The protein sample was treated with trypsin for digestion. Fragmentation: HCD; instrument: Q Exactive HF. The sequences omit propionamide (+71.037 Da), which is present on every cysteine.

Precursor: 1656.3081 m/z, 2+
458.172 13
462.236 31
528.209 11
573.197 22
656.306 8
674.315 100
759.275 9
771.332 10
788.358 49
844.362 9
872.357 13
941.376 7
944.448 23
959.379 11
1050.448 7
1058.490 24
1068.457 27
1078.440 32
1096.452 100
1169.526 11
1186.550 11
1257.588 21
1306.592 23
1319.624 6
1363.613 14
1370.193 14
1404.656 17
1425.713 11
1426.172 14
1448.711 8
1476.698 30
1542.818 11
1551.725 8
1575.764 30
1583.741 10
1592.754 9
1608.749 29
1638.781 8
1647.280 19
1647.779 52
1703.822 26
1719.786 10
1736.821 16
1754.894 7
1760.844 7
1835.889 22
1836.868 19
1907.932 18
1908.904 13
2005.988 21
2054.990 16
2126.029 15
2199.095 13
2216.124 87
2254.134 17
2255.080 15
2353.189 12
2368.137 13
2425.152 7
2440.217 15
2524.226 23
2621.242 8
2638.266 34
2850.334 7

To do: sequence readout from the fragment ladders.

Neutral precursor mass: 3310.602 Da, from m/z 1656.3081 at charge 2+.

From a start of water plus a proton (19.018), the y ions read from the C-terminal end:
y(n) 462.236: +443.218 = a stretch of undetermined residues
y(n) 674.315: +212.079 = a gap that could be D + P
y(n) 788.358: +114.043 = N
y(n) 944.448: +156.090 = a gap that could be R, or G + V
y(n) 1058.490: +114.042 = N
y(n) 1186.550: +128.060 = Q
y(n) 1257.588: +71.038 = A
y(n) 1404.656: +147.068 = F
y(n) 1551.725: +147.069 = F
y(n) 1608.749: +57.024 = G
y(n) 1736.821: +128.072 = Q
y(n) 1835.889: +99.068 = V
y(n) 2005.988: +170.099 = a gap that could be A + V, or G + L/I
y(n) 2216.124: +210.136 = a gap that could be L/I + P
y(n) 2353.189: +137.065 = H
y(n) 2440.217: +87.028 = S
Last y ion to MH+: 871.39 = a stretch of undetermined residues

b series, read from the N-terminus, beginning at a proton (1.007):
b(n) 458.172: +457.165 = a stretch of undetermined residues
b(n) 573.197: +115.025 = D
b(n) 759.275: +186.078 = W
b(n) 872.357: +113.082 = L/I
b(n) 1096.452: +224.095 = a gap that could be H + S
b(n) 1306.592: +210.140 = a gap that could be L/I + P
b(n) 1363.613: +57.021 = G
b(n) 1476.698: +113.085 = L/I
b(n) 1575.764: +99.066 = V
b(n) 1703.822: +128.058 = Q
b(n) 1760.844: +57.022 = G
b(n) 2054.990: +294.146 = perhaps F + F
b(n) 2126.029: +71.039 = A
b(n) 2368.137: +242.108 = a gap that could be E + L/I, or N + Q
b(n) 2425.152: +57.015 = G
b(n) 2524.226: +99.074 = V
b(n) 2638.266: +114.040 = N
b(n) 2850.334: +212.068 = a gap that could be D + P
Remainder from the last b ion to MH+ minus water: 443.26 = a stretch of undetermined residues

Reading, N- to C-terminus: <gap 457.165>DWLSH<gap 210.140>GLVQGFFAQNGVN<gap 212.068><gap 443.218> (unresolved stretches are given as masses). I and L are not distinguished.

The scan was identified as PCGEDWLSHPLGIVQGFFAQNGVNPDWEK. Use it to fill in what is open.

PC(pam)GE weighs 457.163, for the gap of 457.165.
PL weighs 210.137, for the gap of 210.140.
PD weighs 212.080, for the gap of 212.068.
WEK weighs 443.217, for the gap of 443.218.
The peptide's calculated mass is 3310.551 Da.

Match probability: 0.90
Interpreted peaks:
462.24: y3
674.32: y5
788.36: y6
944.45: y8
1058.49: y9
1186.55: y10
1257.59: y11
1404.66: y12
1551.73: y13
1608.75: y14
1736.82: y15
1835.89: y16
2005.99: y18
2216.12: y20
2353.19: y21
2440.22: y22
1370.19: y24^2
458.17: b4
573.20: b5
759.28: b6
872.36: b7
1096.45: b9
1306.59: b11
1363.61: b12
1476.70: b13
1575.76: b14
1703.82: b15
1760.84: b16
1907.93: b17
2054.99: b18
2126.03: b19
2368.14: b21
2425.15: b22
2524.23: b23
2638.27: b24
1319.62: b24^2
2850.33: b26
656.31: y5-18
771.33: y6-17
1169.53: y10-17
1719.79: y15-17
2199.10: y20-17
941.38: b8-18
1078.44: b9-18
2621.24: b24-17
844.36: a7
1068.46: a9
1448.71: a13
1647.28: precursor-18^2
1647.78: precursor-17^2
528.21: int(PDWE)